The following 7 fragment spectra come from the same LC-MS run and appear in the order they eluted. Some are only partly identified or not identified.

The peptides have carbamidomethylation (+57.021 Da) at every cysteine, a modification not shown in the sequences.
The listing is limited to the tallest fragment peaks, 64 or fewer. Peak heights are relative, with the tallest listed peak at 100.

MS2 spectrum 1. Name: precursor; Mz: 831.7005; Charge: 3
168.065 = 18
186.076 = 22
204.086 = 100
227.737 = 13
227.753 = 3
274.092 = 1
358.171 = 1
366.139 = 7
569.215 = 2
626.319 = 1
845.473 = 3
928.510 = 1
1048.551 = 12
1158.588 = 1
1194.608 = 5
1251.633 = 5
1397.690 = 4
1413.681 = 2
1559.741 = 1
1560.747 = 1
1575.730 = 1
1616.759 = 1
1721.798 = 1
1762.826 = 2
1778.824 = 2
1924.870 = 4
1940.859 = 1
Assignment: no confident match
Observed mass: 2492.080 Da

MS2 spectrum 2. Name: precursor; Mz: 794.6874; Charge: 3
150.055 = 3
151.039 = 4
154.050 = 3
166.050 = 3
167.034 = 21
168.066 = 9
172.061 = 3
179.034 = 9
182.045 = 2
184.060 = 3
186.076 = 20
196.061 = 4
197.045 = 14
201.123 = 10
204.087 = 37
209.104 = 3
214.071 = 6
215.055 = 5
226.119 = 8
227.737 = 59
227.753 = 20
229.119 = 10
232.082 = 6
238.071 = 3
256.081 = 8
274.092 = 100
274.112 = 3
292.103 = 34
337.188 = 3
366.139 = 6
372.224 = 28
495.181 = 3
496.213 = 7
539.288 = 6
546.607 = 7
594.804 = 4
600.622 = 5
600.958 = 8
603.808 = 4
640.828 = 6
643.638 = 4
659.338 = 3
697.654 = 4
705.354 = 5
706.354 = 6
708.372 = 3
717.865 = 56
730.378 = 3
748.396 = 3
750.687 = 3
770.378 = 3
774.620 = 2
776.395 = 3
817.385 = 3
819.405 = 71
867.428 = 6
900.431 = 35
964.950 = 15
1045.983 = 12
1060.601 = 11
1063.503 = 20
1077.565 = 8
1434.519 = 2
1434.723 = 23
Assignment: VEEPIHAT(O-HexNAc1Hex1NeuAc2)ADPQK
Reliability: 90%
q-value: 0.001 | Observed mass: 2381.040 Da | Residues whose order the peaks leave open: V1-E2, P4-I5, T8-D10, P11-K13
Assignments:
* 168.066 = HexNAc-2H2O oxonium
* 186.076 = HexNAc-H2O oxonium
* 201.123 = a2
* 204.087 = HexNAc oxonium
* 209.104 = int(HA)
* 226.119 = int(PQ)
* 229.119 = b2
* 274.092 = NeuAc-H2O oxonium
* 292.103 = NeuAc oxonium
* 366.139 = HexHexNAc oxonium
* 372.224 = y3
* 539.288 = y10++
* 546.607 = Y1+++
* 594.804 = y11-H2O++
* 603.808 = y11++
* 659.338 = y6
* 705.354 = b6
* 717.865 = Y0++
* 730.378 = y7
* 748.396 = a7
* 776.395 = b7
* 819.405 = Y1++
* 867.428 = y8
* 1063.503 = b10
* 1077.565 = y10
* 1434.723 = Y0

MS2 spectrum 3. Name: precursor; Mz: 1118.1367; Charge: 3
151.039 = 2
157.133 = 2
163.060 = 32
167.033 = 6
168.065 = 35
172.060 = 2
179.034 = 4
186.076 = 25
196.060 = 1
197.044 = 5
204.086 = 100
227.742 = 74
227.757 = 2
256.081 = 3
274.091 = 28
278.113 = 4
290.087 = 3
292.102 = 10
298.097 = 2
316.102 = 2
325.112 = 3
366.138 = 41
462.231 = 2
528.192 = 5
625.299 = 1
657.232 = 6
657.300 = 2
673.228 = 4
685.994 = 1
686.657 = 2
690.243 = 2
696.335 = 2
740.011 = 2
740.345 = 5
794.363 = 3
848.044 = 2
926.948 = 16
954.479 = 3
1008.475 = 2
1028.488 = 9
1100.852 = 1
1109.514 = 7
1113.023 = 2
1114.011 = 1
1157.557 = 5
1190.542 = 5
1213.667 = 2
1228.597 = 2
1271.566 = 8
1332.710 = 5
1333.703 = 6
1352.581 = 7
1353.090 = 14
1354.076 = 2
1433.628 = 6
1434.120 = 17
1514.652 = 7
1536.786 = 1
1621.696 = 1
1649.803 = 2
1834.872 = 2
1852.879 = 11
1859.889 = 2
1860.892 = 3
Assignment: ALYNYAPISVHCNK, glycosylated (about 1703 Da of glycan, composition uncertain)
Reliability: 90%
Observed mass: 3351.388 Da
Assignments:
* 157.133 = a2
* 168.065 = HexNAc-2H2O oxonium
* 186.076 = HexNAc-H2O oxonium
* 204.086 = HexNAc oxonium
* 278.113 = int(YN)
* 298.097 = int(HC)
* 366.138 = HexHexNAc oxonium
* 462.231 = b4
* 528.192 = Hex2HexNAc oxonium
* 625.299 = b5
* 685.994 = Y2+++
* 696.335 = b6
* 740.011 = Y3+++
* 848.044 = Y5+++
* 926.948 = Y1++
* 954.479 = y8
* 1008.475 = y9-NH3
* 1028.488 = Y2++
* 1109.514 = Y3++
* 1190.542 = Y4++
* 1271.566 = Y5++
* 1649.803 = Y0
* 1852.879 = Y1

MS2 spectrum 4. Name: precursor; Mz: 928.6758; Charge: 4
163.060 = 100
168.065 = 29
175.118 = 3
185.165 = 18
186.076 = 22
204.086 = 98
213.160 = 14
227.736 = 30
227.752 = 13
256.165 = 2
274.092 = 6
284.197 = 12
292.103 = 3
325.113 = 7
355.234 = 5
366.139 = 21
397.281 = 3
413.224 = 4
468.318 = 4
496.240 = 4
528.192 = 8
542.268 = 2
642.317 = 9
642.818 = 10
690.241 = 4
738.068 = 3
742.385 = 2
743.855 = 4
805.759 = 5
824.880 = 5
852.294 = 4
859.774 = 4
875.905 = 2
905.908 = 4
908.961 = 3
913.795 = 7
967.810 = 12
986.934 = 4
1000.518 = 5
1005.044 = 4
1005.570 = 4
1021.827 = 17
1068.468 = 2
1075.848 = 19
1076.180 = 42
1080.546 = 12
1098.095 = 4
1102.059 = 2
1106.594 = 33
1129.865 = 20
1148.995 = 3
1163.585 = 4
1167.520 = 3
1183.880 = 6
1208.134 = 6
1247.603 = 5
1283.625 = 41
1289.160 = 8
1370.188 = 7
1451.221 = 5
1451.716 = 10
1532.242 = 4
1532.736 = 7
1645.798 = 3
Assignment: LVAIAVIDEKNTSLEHTR plus an N-glycan near 1703 Da; its composition is open
Reliability: 90%
Observed mass: 3710.674 Da
Assignments:
* 168.065 = HexNAc-2H2O oxonium
* 175.118 = y1
* 185.165 = a2
* 186.076 = HexNAc-H2O oxonium
* 204.086 = HexNAc oxonium
* 213.160 = b2
* 256.165 = int(AIA)
* 284.197 = b3
* 355.234 = int(VAIA)
* 366.139 = HexHexNAc oxonium
* 397.281 = b4
* 413.224 = y3
* 468.318 = b5
* 528.192 = Hex2HexNAc oxonium
* 542.268 = y4
* 738.068 = Y1+++
* 742.385 = y6
* 805.759 = Y2+++
* 859.774 = Y3+++
* 913.795 = Y4+++
* 967.810 = Y5+++
* 1106.594 = Y1++
* 1208.134 = Y2++
* 1289.160 = Y3++
* 1370.188 = Y4++
* 1451.221 = Y5++
* 1451.716 = Y5++ isotope

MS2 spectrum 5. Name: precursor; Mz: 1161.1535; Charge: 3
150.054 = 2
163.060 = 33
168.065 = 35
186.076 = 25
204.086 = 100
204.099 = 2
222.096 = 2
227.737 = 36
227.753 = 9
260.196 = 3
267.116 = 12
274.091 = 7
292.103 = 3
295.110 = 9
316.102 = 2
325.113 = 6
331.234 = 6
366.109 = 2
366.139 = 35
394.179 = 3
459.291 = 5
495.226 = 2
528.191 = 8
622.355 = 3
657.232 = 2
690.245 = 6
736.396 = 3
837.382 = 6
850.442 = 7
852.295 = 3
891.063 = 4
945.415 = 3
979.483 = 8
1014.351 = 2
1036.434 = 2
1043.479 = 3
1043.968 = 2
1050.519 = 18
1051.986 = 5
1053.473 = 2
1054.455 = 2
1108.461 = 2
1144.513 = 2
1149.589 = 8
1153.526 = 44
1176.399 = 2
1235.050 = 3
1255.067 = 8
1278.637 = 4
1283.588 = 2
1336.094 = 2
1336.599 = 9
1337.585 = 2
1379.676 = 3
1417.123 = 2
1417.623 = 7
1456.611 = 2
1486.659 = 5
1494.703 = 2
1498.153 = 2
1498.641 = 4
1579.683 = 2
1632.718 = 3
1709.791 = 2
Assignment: MYVTNDTEVAENNYQALK plus an N-glycan near 1378 Da; its composition is open
Reliability: 90%
Observed mass: 3480.439 Da
Assignments:
* 168.065 = HexNAc-2H2O oxonium
* 186.076 = HexNAc-H2O oxonium
* 204.086 = HexNAc oxonium
* 260.196 = y2
* 267.116 = a2
* 295.110 = b2
* 331.234 = y3
* 366.139 = HexHexNAc oxonium
* 394.179 = b3
* 459.291 = y4
* 495.226 = b4
* 528.191 = Hex2HexNAc oxonium
* 622.355 = y5
* 736.396 = y6
* 850.442 = y7
* 891.063 = Y3+++
* 979.483 = y8
* 1036.434 = b9-NH3
* 1050.519 = y9
* 1051.986 = Y0++
* 1149.589 = y10
* 1153.526 = Y1++
* 1255.067 = Y2++
* 1278.637 = y11
* 1336.094 = Y3++
* 1379.676 = y12
* 1417.123 = Y4++
* 1417.623 = Y4++ isotope
* 1494.703 = y13
* 1498.153 = Y5++
* 1709.791 = y15

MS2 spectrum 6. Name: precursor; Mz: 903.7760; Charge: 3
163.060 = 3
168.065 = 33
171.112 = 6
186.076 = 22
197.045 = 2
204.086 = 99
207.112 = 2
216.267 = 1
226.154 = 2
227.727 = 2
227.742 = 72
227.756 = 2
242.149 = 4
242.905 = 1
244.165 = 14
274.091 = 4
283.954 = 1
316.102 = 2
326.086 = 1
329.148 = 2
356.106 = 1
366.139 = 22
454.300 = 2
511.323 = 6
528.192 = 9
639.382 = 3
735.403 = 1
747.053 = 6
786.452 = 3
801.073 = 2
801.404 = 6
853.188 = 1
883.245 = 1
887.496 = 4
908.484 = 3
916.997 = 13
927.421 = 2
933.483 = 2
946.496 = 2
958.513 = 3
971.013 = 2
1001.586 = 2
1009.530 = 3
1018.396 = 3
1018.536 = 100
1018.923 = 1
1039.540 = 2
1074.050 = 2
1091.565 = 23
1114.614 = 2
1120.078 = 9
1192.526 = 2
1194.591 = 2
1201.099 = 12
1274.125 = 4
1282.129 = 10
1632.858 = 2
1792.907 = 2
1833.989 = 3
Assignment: AVAYGEKN(HexNAc2Hex2Fuc1)LTFQGPLPK
Reliability: 90%
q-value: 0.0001 | Observed mass: 2708.306 Da | Residues whose order the peaks leave open: A1-V2, Y4-K7, N8-L9, P14-L15, P16-K17
Assignments:
* 168.065 = HexNAc-2H2O oxonium
* 171.112 = b2
* 186.076 = HexNAc-H2O oxonium
* 204.086 = HexNAc oxonium
* 226.154 = y2-H2O
* 242.149 = b3
* 244.165 = y2
* 366.139 = HexHexNAc oxonium
* 454.300 = y4
* 511.323 = y5
* 528.192 = Hex2HexNAc oxonium
* 639.382 = y6
* 747.053 = Y2+++
* 786.452 = y7
* 801.073 = Y3+++
* 887.496 = y8
* 916.997 = Y0++
* 946.496 = b9
* 1018.536 = Y1++
* 1091.565 = Y1+Fuc++
* 1114.614 = y10
* 1120.078 = Y2++
* 1201.099 = Y3++
* 1282.129 = Y4++

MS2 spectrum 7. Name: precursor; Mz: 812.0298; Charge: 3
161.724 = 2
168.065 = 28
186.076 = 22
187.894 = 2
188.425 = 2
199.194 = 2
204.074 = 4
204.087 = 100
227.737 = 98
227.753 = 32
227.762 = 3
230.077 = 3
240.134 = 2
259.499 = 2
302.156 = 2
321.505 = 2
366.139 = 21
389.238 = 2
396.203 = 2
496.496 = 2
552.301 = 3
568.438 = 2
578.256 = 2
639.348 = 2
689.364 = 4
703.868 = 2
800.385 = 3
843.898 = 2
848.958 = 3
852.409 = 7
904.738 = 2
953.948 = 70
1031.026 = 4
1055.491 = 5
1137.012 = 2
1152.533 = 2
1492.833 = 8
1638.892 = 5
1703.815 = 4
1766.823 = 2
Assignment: DN(HexNAc2Hex2)ATEEEILHYLEK
Reliability: 90%
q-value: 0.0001 | Observed mass: 2433.068 Da | Residues whose order the peaks leave open: D1-N2, A3-L9, L12-K14
Assignments:
* 168.065 = HexNAc-2H2O oxonium
* 186.076 = HexNAc-H2O oxonium
* 204.087 = HexNAc oxonium
* 230.077 = b2
* 366.139 = HexHexNAc oxonium
* 389.238 = y3
* 552.301 = y4
* 689.364 = y5
* 852.409 = Y0++
* 953.948 = Y1++
* 1055.491 = Y2++
* 1703.815 = Y0

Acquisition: Digestion enzyme: trypsin. Precursors were fragmented using HCD.